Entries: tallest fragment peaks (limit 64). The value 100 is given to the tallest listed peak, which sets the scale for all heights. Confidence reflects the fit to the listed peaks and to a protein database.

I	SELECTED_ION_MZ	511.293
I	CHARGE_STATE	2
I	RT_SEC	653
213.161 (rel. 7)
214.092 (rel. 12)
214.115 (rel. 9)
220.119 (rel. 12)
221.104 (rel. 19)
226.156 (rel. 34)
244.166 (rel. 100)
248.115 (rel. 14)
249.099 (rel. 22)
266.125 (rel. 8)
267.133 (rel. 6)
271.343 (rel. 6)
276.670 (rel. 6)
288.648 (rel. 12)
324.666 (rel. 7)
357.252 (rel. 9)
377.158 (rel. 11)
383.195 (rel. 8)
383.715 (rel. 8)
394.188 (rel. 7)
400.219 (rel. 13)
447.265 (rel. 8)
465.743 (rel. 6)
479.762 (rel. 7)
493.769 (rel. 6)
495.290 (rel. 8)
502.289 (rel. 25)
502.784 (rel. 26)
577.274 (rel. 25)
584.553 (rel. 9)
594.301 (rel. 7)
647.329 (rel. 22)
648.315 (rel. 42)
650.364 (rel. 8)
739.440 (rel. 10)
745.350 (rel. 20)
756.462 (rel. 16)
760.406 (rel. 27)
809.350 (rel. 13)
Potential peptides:
#1 QHQK(lac)ALPK [probable, 90%]
Molecular formula: C45H76N14O13 | Matched intensity: 71% | Backbone bonds with an ion: 6 of 7 | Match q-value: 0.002 | Source protein: Myb-binding protein 1A (MYBBP1A, Q9BQG0) | Residues: 1276-1283 | Neutral mass: 1020.571 Da
Assigned peaks: y2-18 (226.156) | y2 (244.166) | b2-18 (248.115) | b2-17 (249.099) | b2 (266.125) | b4-18^2 (288.648) | y3 (357.252) | b3-17 (377.158) | b3 (394.188) | int(QK(lac)A) (400.219) | y7^2 (447.265) | prec-18^2 (502.289) | prec-17^2 (502.784) | b4-17 (577.274) | b4 (594.301) | b5-18 (647.329) | b5-17 (648.315) | y6-17 (739.440) | y6 (756.462) | b6-18 (760.406)

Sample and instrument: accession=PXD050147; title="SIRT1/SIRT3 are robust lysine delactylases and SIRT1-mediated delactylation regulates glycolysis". In terms of species, the sample is from Homo sapiens. The digestion used trypsin. Data were collected with HCD fragmentation on Q Exactive HF.